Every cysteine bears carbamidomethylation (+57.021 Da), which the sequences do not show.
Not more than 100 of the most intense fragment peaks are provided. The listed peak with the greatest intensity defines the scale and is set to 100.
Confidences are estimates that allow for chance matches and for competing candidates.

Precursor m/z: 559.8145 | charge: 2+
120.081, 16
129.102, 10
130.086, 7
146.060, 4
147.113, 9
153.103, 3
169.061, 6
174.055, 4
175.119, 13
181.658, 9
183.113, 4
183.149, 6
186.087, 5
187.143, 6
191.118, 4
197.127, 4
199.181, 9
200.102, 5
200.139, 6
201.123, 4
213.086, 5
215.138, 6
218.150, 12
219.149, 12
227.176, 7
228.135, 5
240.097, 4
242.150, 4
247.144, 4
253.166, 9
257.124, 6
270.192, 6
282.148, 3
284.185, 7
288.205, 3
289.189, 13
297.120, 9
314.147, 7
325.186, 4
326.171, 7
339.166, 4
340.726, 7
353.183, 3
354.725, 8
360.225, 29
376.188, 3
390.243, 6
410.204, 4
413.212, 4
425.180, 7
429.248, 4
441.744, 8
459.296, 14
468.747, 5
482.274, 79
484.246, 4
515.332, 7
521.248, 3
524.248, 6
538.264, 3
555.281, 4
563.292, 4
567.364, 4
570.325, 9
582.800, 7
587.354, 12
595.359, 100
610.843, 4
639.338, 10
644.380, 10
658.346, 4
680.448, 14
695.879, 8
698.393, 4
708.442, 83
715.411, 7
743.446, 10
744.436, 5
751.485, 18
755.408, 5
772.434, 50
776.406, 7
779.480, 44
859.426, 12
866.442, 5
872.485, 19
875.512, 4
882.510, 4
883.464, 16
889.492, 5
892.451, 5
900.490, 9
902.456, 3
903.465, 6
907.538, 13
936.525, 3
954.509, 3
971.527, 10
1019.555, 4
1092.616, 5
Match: VFEVEGGIIR (high, 90%)
Elemental formula: C51H83N13O15
Monoisotopic mass: 1117.6132 Da
Intensity explained: 10%
Bond coverage: 7 of 9
Protein: Probable short-chain type dehydrogenase/reductase (Rv3548c, P71853)
Protein's organism: Mycobacterium tuberculosis
Precursor neutral mass: 1117.614 Da
Stretches of unproven order: G6-I8
Identified fragments: y1 at 175.119, y2 at 288.205, y5 at 515.332, y6 at 644.380, y7 at 743.446, y8 at 872.485, y9 at 1019.555, b2 at 247.144, b3 at 376.188, a2 at 219.149, F immonium at 120.081
Probably mixed in: LRPDILAQGQQVAAAK (3+), giving y1 at 147.113, y2 at 218.150, b2 at 270.192, y3 at 289.189, y4 at 360.225, y5 at 459.296, b4 at 482.274, y6 at 587.354, b5 at 595.359, b6 at 708.442, y7 at 715.411, y8 at 772.434, b7 at 779.480, y9 at 900.490, b8 at 907.538, y10 at 971.527, b10 at 1092.616

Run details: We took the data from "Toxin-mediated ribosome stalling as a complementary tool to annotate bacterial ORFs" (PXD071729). Sampled organism(s): Mycobacterium tuberculosis H37Rv. Protein digestion was performed with trypsin. Instrument: Orbitrap Eclipse.